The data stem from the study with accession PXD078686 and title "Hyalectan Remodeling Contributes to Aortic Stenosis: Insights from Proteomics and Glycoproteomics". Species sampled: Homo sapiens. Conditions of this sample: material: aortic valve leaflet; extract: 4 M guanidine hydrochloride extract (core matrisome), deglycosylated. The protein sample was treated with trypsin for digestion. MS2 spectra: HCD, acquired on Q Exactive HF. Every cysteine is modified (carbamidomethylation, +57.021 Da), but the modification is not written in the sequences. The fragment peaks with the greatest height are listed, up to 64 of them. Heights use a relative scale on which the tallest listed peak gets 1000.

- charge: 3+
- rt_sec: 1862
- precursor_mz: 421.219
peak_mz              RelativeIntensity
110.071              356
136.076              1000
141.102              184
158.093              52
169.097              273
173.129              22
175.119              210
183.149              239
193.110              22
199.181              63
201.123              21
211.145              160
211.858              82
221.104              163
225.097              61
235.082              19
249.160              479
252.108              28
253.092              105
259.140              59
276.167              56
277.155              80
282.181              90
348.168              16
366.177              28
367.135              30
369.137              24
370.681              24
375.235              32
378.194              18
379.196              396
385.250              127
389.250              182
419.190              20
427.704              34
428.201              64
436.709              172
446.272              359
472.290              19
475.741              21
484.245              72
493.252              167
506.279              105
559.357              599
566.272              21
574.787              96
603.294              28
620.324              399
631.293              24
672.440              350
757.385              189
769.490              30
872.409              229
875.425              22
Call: LYLSYFNWR, probability 0.40 or PCDKNSGILTR with an M+1 precursor, probability 0.20
Peak annotations (top candidate): {"175.119": "y(1)", "872.409": "y(6)", "436.709": "y(6)++", "493.252": "y(7)++", "574.787": "y(8)++", "277.155": "b(2)", "158.093": "y(1)-NH3", "427.704": "y(6)-H2O++", "428.201": "y(6)-NH3++", "484.245": "y(7)-H2O++", "566.272": "y(8)-NH3++", "259.140": "b(2)-H2O", "249.160": "a(2)", "136.076": "imm Y"}
Likely also present: APIIAVTR [z=2] - b(2) 169.097, y(2) 276.167, b(3) 282.181, y(3) 375.235, y(4) 446.272, y(5) 559.357, y(6) 672.440